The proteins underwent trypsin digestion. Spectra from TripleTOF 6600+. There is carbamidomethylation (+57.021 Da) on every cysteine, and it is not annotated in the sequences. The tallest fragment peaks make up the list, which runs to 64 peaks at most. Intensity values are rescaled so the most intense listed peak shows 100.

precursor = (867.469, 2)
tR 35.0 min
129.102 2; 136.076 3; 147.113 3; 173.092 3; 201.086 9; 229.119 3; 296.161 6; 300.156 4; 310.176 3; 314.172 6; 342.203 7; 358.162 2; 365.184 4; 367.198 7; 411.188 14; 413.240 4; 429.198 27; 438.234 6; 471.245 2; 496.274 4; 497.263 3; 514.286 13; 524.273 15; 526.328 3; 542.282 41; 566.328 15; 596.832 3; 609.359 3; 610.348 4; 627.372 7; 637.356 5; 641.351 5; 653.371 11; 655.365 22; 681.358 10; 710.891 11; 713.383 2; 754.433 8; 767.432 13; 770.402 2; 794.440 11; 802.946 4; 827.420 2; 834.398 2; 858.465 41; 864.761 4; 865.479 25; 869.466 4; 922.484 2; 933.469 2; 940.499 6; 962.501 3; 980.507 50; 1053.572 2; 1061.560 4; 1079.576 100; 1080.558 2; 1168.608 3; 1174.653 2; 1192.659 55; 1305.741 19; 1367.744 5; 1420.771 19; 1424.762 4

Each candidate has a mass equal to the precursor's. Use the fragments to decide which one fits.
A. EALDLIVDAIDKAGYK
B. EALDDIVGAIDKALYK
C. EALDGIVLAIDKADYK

Option: A; peptide: EALDLIVDAIDKAGYK.

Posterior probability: 99%
Fragment annotation: 129.102 is y1-H2O, 136.076 is immonium Y, 147.113 is y1, 173.092 is a2, 201.086 is b2, 229.119 is LD internal, 296.161 is b3-H2O, 300.156 is ALD internal, 310.176 is y2, 314.172 is b3, 342.203 is LDL internal, 367.198 is y3, 411.188 is b4-H2O, 413.240 is ALDL internal, 429.198 is b4, 438.234 is y4, 514.286 is a5, 524.273 is b5-H2O, 542.282 is b5, 566.328 is y5, 596.832 is y11++, 627.372 is a6, 637.356 is b6-H2O, 653.371 is y12++, 655.365 is b6, 681.358 is y6, 710.891 is y13++, 754.433 is b7, 767.432 is y14++, 794.440 is y7, 802.946 is y15++, 858.465 is prec-H2O++, 865.479 is y8, 869.466 is b8, 922.484 is b9-H2O, 940.499 is b9, 962.501 is y9-H2O, 980.507 is y9, 1053.572 is b10, 1061.560 is y10-H2O, 1079.576 is y10, 1168.608 is b11, 1174.653 is y11-H2O, 1192.659 is y11, 1305.741 is y12, 1367.744 is b13, 1420.771 is y13, 1424.762 is b14